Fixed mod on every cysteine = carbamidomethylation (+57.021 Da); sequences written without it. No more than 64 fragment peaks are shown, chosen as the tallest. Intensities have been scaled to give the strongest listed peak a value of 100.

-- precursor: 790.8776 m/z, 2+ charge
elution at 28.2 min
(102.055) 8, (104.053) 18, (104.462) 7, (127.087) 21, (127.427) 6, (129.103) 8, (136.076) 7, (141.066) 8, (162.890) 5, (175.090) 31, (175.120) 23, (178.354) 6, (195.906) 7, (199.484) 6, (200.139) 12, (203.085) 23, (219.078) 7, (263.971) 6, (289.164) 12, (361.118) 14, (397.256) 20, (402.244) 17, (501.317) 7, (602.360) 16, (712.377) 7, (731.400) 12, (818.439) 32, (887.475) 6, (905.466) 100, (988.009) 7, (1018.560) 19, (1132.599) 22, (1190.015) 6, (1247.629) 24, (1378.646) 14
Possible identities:
- AMMDNLSSETVINR | 0.99
Modifications: none | Formula: C63H109N19O24S2 | Mass error: +4.6 ppm | Cleavages seen: 12 of 13 | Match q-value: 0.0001 | Observed mass: 1579.741 Da | Order taken from the database: A1-M2
Peak identities: 102.055 = E immonium | 104.053 = M immonium | 175.090 = a2 | 175.120 = y1 | 203.085 = b2 | 289.164 = y2 | 361.118 = internal MDN | 402.244 = y3 | 501.317 = y4 | 602.360 = y5 | 731.400 = y6 | 818.439 = y7 | 887.475 = y8-H2O | 905.466 = y8 | 1018.560 = y9 | 1132.599 = y10 | 1247.629 = y11 | 1378.646 = y12

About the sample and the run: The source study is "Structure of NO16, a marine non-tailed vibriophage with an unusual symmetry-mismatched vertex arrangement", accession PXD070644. Species listed for the study: Vibrio anguillarum and Elsinorevirus NO16. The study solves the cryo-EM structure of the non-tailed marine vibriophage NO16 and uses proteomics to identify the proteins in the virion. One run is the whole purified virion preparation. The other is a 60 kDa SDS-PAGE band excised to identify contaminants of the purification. Sample conditions: material: SDS-PAGE gel band (60 kDa) of purified phage preparation; extract: in-gel trypsin digestion. The digestion used trypsin. Spectra were recorded on Orbitrap Exploris 240 using HCD fragmentation.